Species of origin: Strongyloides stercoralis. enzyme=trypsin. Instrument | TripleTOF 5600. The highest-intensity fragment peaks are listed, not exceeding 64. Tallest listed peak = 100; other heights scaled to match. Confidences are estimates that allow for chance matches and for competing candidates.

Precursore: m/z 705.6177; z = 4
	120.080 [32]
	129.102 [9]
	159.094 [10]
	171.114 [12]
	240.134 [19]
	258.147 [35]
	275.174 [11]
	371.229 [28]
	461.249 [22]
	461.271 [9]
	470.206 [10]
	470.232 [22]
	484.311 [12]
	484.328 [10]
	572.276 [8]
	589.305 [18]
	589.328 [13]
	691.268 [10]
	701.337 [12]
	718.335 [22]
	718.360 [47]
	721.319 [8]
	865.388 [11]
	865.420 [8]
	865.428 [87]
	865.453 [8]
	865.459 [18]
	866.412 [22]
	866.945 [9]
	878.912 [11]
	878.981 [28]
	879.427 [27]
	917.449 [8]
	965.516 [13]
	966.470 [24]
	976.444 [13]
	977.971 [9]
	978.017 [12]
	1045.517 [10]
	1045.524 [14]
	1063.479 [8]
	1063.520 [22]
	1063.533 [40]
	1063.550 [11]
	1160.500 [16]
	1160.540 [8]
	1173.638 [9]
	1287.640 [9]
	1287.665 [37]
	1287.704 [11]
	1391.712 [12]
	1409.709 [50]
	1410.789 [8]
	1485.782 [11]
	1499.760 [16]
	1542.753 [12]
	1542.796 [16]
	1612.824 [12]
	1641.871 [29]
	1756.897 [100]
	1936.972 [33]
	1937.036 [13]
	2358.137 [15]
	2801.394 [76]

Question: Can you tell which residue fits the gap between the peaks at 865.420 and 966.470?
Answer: Observed 101.050, residue mass 101.048, matched to threonine (T).

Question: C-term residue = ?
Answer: Lysine, K.

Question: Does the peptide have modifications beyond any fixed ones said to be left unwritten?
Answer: Yes. Modification(s): carbamidomethylation on C9.

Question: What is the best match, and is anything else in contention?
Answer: GSIILLHAC[Carbamidomethyl]AHNPTGVDPTFEQWQK, probable, 90%

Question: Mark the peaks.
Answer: imm. F 120.080; y1-H2O+ 129.102; imm. W 159.094; b3-H2O+ 240.134; b3+ 258.147; y2+ 275.174; b4+ 371.229; y3+ 461.249; b5+ 484.311; y4-NH3+ 572.276; y4+ 589.305; prec-NH3++++ 701.337; y12++ 718.335; y5+ 718.360; y6+ 865.420; b9+ 965.516; y7+ 966.470; y8-H2O+ 1045.517; y8+ 1063.520; y9-H2O+ 1160.540; b11+ 1173.638; b12+ 1287.665; b14+ 1485.782; b15+ 1542.796; b16+ 1641.871; b17+ 1756.897; b19-H2O+ 1936.972

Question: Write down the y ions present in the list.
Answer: y2, y3, y4, y5, y6, y7, y8 and y12.

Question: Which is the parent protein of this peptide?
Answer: Aspartate aminotransferase (A0A0K0EDK9), residues 198 to 222; it is shared, with other genes numbering 1.